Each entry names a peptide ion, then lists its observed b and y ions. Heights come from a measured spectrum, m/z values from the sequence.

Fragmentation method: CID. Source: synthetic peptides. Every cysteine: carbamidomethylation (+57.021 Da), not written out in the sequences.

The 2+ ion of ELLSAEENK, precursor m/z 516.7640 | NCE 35
147.1128,7 = y1+
243.1339,156 = b2+
260.1241,1 = y4++
261.1557,128 = y2+
339.1587,87 = y6++
356.2180,86 = b3+
390.1983,207 = y3+
395.7007,348 = y7++
443.2500,30 = b4+
452.2427,4 = y8++
590.2780,560 = y5+
643.3297,33 = b6+
677.3101,1000 = y6+
772.3723,29 = b7+
790.3941,372 = y7+
886.4153,7 = b8+
903.4782,2 = y8+

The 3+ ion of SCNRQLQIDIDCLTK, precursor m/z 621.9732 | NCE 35
181.1259,1 = y3++
248.0699,92 = b2+
248.1605,92 = y2+
259.6106,16 = b4++
261.1412,13 = y4++
323.6399,29 = b5++
361.2445,13 = y3+
362.1129,16 = b3+
375.1967,19 = y6++
380.1819,197 = b6++
432.7102,8 = y7++
444.2112,842 = b7++
489.2522,177 = y8++
500.7533,644 = b8++
518.2140,77 = b4+
521.2752,90 = y4+
553.2816,102 = y9++
558.2667,642 = b9++
609.8235,137 = y10++
614.8088,82 = b10++
636.3021,368 = y5+
646.2726,131 = b5+
672.3223,58 = b11++
749.3862,423 = y6+
751.9034,71 = y12++
752.3376,86 = b12++
759.3566,215 = b6+
808.8796,528 = b13++
808.9249,528 = y13++
864.4131,1000 = y7+
887.4152,248 = b7+
977.4972,703 = y8+
1000.4993,24 = b8+
1105.5558,113 = y9+
1115.5262,30 = b9+
1218.6399,4 = y10+
1228.6102,2 = b10+
1343.6372,1 = b11+

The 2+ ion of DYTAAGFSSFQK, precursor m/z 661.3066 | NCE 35
275.1714,34 = y2+
279.0975,75 = b2+
372.1898,6 = y6++
380.1452,141 = b3+
400.7005,16 = y7++
422.2398,120 = y3+
436.2191,2 = y8++
451.1823,102 = b4+
509.2718,359 = y4+
522.2195,712 = b5+
522.2615,712 = y10++
579.2409,145 = b6+
596.3038,486 = y5+
603.7931,19 = y11++
726.3093,302 = b7+
743.3723,226 = y6+
800.3937,1000 = y7+
813.3414,222 = b8+
871.4308,551 = y8+
900.3734,66 = b9+
942.4680,328 = y9+
1043.5156,232 = y10+
1047.4418,38 = b10+
1175.5004,177 = b11+

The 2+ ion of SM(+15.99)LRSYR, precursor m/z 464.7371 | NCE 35
175.1190,641 = y1+
235.0747,232 = b2+
291.1613,50 = y4++
296.1496,57 = b5++
338.1823,283 = y2+
347.7034,400 = y5++
348.1588,159 = b3+
377.6812,124 = b6++
421.2211,163 = y6++
425.2143,624 = y3+
504.2599,159 = b4+
581.3154,136 = y4+
591.2919,190 = b5+
694.3995,55 = y5+
754.3552,1000 = b6+
841.4349,11 = y6+